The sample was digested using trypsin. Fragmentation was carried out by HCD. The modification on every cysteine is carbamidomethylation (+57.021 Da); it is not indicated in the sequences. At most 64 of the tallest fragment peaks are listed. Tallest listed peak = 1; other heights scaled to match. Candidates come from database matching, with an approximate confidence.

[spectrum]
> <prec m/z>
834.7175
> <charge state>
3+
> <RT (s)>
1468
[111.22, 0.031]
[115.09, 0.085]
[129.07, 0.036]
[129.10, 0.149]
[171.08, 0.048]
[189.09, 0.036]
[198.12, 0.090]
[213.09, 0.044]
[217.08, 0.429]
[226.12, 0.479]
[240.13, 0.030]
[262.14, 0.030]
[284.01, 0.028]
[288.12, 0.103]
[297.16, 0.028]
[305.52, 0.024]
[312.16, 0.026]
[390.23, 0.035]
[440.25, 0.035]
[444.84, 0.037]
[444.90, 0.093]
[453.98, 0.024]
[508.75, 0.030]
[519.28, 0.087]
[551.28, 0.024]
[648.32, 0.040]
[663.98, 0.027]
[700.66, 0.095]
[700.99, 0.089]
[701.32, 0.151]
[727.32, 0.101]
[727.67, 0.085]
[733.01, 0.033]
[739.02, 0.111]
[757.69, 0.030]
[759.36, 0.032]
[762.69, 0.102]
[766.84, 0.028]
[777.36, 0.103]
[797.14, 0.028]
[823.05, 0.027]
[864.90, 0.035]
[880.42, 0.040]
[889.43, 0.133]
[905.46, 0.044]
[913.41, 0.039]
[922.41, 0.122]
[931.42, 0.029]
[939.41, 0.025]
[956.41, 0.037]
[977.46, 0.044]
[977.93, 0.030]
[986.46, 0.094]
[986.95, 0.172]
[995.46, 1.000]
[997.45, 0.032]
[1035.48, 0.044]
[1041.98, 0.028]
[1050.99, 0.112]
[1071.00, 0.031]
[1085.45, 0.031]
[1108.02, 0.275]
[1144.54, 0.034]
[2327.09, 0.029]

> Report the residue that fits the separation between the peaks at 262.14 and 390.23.
The gap equals 128.09 and corresponds to lysine (K), which has a residue mass of 128.09.

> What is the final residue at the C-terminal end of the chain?
K (lysine).

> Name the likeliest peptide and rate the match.
TDAPQPDVKEEEEEKEEEKDK (high, 99%)

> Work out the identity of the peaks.
mz,ion
129.10,y1-H2O
189.09,a2
198.12,PQ-CO internal
213.09,PD internal
217.08,b2
226.12,PQ internal
262.14,y2
288.12,b3
297.16,APQ internal
312.16,PDV internal
390.23,y3
440.25,PDVK internal
508.75,y8-H2O^2
519.28,y4
648.32,y5
739.02,y18^3
759.36,y6-H2O
762.69,y19^3
777.36,y6
880.42,y14-H2O^2
889.43,y14^2
905.46,y7
986.46,y16-H2O^2
986.95,y16-NH3^2
995.46,y16^2
1050.99,y17-NH3^2
1108.02,y18^2